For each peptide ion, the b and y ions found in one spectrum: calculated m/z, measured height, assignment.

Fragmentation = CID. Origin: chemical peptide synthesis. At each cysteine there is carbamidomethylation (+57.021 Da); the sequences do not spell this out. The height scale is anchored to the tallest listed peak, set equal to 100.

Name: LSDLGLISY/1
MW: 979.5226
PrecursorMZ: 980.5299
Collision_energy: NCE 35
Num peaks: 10
429.234 7 b4+
486.256 8 b5+
495.281 2 y4+
552.303 3 y5+
599.340 43 b6+
665.387 3 y6+
712.424 87 b7+
780.414 18 y7+
799.456 100 b8+
867.446 3 y8+

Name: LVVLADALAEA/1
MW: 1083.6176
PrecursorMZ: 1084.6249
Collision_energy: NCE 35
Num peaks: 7
496.349 2 b5+
611.376 2 b6+
682.413 14 b7+
773.404 2 y8+
795.497 36 b8+
866.535 53 b9+
995.577 100 b10+

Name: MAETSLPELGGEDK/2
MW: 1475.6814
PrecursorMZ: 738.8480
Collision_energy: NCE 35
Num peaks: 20
332.127 4 b3+
433.175 5 b4+
448.204 2 y4+
505.225 9 y5+
520.207 4 b5+
618.309 5 y6+
633.291 26 b6+
637.809 5 y12++
673.328 1 y13++
730.344 27 b7+
844.405 100 y8+
859.387 2 b8+
957.489 17 y9+
972.471 3 b9+
1044.521 11 y10+
1145.568 10 y11+
1215.556 2 b12+
1274.611 3 y12+
1330.583 1 b13+
1345.648 1 y13+

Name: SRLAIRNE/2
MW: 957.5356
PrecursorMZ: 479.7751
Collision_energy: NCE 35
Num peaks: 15
148.060 3 y1+
244.140 31 b2+
262.103 12 y2+
349.227 81 b6++
357.224 16 b3+
358.208 47 y6++
406.248 78 b7++
418.204 28 y3+
428.262 31 b4+
436.259 9 y7++
531.289 28 y4+
541.346 50 b5+
602.326 59 y5+
697.447 6 b6+
715.410 100 y6+